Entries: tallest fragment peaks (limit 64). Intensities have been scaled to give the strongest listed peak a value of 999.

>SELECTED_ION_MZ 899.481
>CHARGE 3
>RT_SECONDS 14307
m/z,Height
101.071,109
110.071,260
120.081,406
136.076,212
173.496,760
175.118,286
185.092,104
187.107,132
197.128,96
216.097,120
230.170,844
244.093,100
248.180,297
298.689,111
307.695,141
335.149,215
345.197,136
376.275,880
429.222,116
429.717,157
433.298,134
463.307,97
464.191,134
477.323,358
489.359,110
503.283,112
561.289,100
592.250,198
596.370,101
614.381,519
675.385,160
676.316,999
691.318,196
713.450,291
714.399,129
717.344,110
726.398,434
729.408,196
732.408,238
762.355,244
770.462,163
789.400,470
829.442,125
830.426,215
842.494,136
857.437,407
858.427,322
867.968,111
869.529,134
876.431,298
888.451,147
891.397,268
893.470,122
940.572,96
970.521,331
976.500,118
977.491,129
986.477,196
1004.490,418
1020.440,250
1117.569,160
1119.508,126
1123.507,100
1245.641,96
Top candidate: [TMT6plex]-DGPLNMILDDGGDLTNLVHTK[TMT6plex] (90%)
Mods: a TMT 6/10/11-plex tag on the N-terminus and a TMT 6/10/11-plex tag on K21; Elemental formula: C111[13C]8H196N28[15N]2O38S; Intensity explained: 34%; Measured neutral mass: 2695.421 Da
Peaks accounted for: y1 376.275 | y2 477.323 | y3 614.381 | y3++ 307.695 | y4 713.450 | y6 940.572 | b1 345.197 | b5 726.398 | b6 857.437 | b7 970.521 | y3-H2O 596.370 | y3-H2O++ 298.689 | a6 829.442 | precursor-H2O+++ 893.470 | imm H 110.071 | intact tag 230.170

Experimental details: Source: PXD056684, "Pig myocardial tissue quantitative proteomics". The sample was obtained from Sus scrofa domesticus. The sample: strain: Large White; material: myocardial tissue. The digestion used trypsin. Instrument and fragmentation method: Orbitrap Fusion, HCD.